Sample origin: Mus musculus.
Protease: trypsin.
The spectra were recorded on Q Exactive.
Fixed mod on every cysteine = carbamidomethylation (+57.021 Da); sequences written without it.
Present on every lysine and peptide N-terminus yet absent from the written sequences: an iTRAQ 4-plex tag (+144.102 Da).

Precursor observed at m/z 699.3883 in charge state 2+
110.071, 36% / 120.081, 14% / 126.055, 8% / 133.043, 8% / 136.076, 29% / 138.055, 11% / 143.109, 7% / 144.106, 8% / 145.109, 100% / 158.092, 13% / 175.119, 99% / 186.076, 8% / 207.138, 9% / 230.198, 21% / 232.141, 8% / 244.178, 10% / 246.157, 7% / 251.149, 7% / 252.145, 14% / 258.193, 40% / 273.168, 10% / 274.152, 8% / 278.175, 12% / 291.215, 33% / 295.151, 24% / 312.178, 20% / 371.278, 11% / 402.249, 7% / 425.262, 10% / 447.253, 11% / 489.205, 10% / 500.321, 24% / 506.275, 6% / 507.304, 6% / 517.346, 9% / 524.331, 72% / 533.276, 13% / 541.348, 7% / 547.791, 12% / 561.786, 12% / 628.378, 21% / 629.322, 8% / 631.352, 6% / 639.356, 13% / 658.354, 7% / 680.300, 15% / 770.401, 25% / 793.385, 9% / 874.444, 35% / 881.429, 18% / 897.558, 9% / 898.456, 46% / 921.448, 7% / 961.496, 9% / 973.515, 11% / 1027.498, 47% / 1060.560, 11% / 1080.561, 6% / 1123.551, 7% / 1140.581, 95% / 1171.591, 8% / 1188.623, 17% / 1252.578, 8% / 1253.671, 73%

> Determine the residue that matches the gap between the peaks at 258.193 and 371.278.
A difference of 113.085 is observed; it matches leucine or isoleucine (L/I), residue mass 113.084.

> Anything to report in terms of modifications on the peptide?
No, none to report.

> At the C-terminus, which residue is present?
R, arginine.

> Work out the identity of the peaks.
{"110.071": "imm. H", "145.109": "whole tag", "158.092": "y1-NH3", "175.119": "y1", "230.198": "a1", "251.149": "internal-IH", "258.193": "b1", "295.151": "y2-NH3", "312.178": "y2", "371.278": "b2", "425.262": "y3", "500.321": "b3", "507.304": "y4-NH3", "524.331": "y4", "561.786": "y9-H2O++", "628.378": "b4", "639.356": "y5", "770.401": "y6", "874.444": "b6", "881.429": "y7-NH3", "898.456": "y7", "973.515": "b7", "1027.498": "y8", "1123.551": "y9-NH3", "1140.581": "y9"}

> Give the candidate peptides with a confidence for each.
#1 ILEQMDVIHR (prob. 0.99)

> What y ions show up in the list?
y1, y2, y3, y4, y5, y6, y7, y8 and y9.